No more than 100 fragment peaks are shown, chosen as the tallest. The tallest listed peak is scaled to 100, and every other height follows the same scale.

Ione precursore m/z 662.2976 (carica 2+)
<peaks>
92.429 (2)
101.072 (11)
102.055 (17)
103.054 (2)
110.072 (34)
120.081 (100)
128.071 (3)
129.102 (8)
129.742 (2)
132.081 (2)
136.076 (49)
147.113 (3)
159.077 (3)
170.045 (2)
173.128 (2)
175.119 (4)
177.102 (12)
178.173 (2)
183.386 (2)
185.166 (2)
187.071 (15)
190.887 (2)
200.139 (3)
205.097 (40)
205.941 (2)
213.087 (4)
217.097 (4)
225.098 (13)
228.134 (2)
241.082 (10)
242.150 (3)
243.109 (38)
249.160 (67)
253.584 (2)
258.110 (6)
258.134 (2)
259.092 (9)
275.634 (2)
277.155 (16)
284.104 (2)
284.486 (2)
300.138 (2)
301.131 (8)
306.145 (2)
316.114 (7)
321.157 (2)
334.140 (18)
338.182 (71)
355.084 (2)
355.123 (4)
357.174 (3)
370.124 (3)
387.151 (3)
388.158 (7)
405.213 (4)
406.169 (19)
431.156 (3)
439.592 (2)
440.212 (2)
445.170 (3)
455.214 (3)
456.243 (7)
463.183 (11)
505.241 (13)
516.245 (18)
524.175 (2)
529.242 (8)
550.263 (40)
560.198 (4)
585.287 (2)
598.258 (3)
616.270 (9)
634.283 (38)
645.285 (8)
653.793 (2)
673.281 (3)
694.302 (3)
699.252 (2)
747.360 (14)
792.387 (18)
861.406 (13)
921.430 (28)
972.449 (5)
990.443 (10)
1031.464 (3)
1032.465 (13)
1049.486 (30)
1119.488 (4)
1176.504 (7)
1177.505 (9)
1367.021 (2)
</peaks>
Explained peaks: 102.055 is E immonium, 110.072 is H immonium, 120.081 is F immonium, 136.076 is Y immonium, 159.077 is internal GE-CO, 177.102 is a2, 187.071 is internal GE, 200.139 is internal NI-CO, 205.097 is b2, 225.098 is y2-H2O, 228.134 is internal NI, 241.082 is internal EE-H2O, 243.109 is y2, 259.092 is internal EE, 301.131 is internal YH, 306.145 is a3, 316.114 is internal GEE, 334.140 is b3, 357.174 is internal ENI, 388.158 is y3-H2O, 406.169 is y3, 445.170 is b4-H2O, 456.243 is internal NIEV, 463.183 is b4, 505.241 is y4, 529.242 is internal EVYH, 560.198 is b5-NH3, 616.270 is y5-H2O, 634.283 is y5, 653.793 is prec-NH3(2+), 673.281 is b6-NH3, 747.360 is y6, 861.406 is y7, 972.449 is y8-H2O, 990.443 is y8, 1119.488 is y9, 1176.504 is y10, 1177.505 is y10+i
First choice: FGEENIEVYHS [0.99]
Elemental formula: C59H82N14O21; Error: +2.1 ppm; Explained intensity: 57%; Neutral mass: 1322.581 Da

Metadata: Source organism: Homo sapiens. Sample conditions: material: peripheral blood mononuclear cell nuclear extract; treatment: none (nuclear proteome); extract: nuclear extract, FASP digest; method: label-free, SAX fractionation; fraction: SAX pH 4. Fragmentation: HCD.